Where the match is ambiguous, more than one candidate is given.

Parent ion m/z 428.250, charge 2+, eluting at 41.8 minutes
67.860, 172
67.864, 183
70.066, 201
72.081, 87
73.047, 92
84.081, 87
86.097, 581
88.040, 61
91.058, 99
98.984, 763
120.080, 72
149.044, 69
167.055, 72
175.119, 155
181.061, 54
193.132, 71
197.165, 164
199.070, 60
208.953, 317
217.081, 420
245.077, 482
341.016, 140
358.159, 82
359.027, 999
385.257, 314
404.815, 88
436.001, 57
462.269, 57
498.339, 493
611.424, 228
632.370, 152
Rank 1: DEILPLR (high)
Modifications: none; Formula: C38H66N10O12; Calculated mass: 854.4862 Da; Explained intensity: 44%; Bond coverage: 4 of 6; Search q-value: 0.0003; From protein: Mediator of RNA polymerase II transcription subunit 3 (PGD1, P40356); Organism: Saccharomyces cerevisiae
Interpreted peaks: 86.10 -> immonium L/I; 498.34 -> y4; 245.08 -> b2; 217.08 -> a2; 385.26 -> y3; 611.42 -> y5; 70.07 -> immonium P; 175.12 -> y1; 358.16 -> b3; 88.04 -> a1

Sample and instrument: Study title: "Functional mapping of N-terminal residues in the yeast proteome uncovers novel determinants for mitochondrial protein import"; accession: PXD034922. Sample origin: Saccharomyces cerevisiae. Experimental condition: strain: BY4741; material: cells; genotype: MAK3-protein A tagged; treatment: bait Mak3p (NatC); extract: IgG affinity purification of translating ribosomes (sel-TRAP). Protein digestion was performed with trypsin. Instrument: Q Exactive, HCD.